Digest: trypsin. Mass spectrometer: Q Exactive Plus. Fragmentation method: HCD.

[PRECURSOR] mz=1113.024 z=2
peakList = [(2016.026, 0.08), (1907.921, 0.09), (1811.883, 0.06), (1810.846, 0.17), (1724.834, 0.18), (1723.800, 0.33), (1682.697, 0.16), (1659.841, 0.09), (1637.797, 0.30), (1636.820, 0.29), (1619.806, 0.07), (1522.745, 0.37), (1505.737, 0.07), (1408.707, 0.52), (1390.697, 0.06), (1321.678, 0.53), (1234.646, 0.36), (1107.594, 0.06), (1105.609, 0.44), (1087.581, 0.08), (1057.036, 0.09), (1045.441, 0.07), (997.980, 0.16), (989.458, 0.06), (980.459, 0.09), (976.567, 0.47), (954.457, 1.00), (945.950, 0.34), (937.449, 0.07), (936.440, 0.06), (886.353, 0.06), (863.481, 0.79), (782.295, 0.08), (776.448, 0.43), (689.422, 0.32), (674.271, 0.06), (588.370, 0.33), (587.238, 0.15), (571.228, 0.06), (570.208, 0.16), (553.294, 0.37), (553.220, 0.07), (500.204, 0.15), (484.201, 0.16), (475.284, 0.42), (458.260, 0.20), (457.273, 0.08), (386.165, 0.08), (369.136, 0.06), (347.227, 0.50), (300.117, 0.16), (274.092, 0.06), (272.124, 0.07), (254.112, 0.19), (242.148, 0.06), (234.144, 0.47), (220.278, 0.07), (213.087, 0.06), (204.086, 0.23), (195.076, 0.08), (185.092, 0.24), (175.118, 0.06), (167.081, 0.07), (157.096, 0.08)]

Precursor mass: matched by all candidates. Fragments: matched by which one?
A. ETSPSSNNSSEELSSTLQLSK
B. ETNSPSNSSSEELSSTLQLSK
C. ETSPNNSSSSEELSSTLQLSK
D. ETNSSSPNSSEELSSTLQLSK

Option A. Tally of matched b and y ions: 19 for A, 13 for B, 16 for C and 15 for D.

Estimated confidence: 0.99
Peak identities: y2 = 234.144 | y3 = 347.227 | y4 = 475.284 | y5 = 588.370 | y6 = 689.422 | y7 = 776.448 | y8 = 863.481 | y9 = 976.567 | y10 = 1105.609 | y11 = 1234.646 | y12 = 1321.678 | y13 = 1408.707 | y14 = 1522.745 | y15 = 1636.820 | y16 = 1723.800 | y17 = 1810.846 | y18 = 1907.921 | y18(2+) = 954.457 | y19(2+) = 997.980 | y4-H2O = 457.273 | y4-NH3 = 458.260 | y10-H2O = 1087.581 | y13-H2O = 1390.697 | y14-NH3 = 1505.737 | y18-NH3(2+) = 945.950 | y19-NH3(2+) = 989.458 | b2-H2O = 213.087 | b3-H2O = 300.117 | b5-H2O = 484.201 | b6-H2O = 571.228 | b9-H2O = 886.353 | internal-SP-CO = 157.096 | internal-SP-H2O = 167.081 | internal-SP = 185.092 | internal-LQ = 242.148 | internal-SPS-H2O = 254.112 | internal-SPS = 272.124 | internal-PSSN = 386.165 | internal-PSSNN = 500.204 | internal-PSSNNS = 587.238